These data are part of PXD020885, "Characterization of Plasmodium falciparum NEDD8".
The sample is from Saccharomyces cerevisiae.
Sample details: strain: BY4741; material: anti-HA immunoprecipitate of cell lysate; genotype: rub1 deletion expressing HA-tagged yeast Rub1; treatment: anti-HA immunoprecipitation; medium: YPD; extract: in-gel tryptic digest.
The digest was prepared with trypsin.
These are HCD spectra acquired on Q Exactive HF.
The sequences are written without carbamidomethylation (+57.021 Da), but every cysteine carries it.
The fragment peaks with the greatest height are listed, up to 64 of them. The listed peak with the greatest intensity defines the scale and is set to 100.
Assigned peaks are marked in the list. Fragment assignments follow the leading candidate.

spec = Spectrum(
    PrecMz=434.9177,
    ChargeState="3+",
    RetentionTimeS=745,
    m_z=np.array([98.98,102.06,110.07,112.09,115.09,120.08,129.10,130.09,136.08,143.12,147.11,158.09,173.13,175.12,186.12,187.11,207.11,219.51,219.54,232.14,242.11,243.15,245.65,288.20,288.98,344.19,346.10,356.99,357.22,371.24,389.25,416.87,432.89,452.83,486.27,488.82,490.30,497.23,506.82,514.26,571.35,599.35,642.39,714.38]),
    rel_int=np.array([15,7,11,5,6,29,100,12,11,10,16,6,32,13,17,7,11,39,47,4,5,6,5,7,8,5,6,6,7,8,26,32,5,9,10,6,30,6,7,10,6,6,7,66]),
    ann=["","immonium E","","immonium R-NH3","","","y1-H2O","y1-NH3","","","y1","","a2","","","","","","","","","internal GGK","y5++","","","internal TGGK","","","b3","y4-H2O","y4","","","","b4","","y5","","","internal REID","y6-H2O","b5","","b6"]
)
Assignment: SIREIDVTGGKK
Reliability: near certain, 99%
Modifications: none
Error: +0.7 ppm
Share of listed intensity explained: 52%
Cleavages seen: 7 of 11
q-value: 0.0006
From protein: Small ribosomal subunit protein eS7B (RPS7B, P48164)
Location: 45-56
Taxon: Saccharomyces cerevisiae
Precursor neutral mass: 1301.731 Da
Order not fixed by the main ion series: S1-R3, G9-K11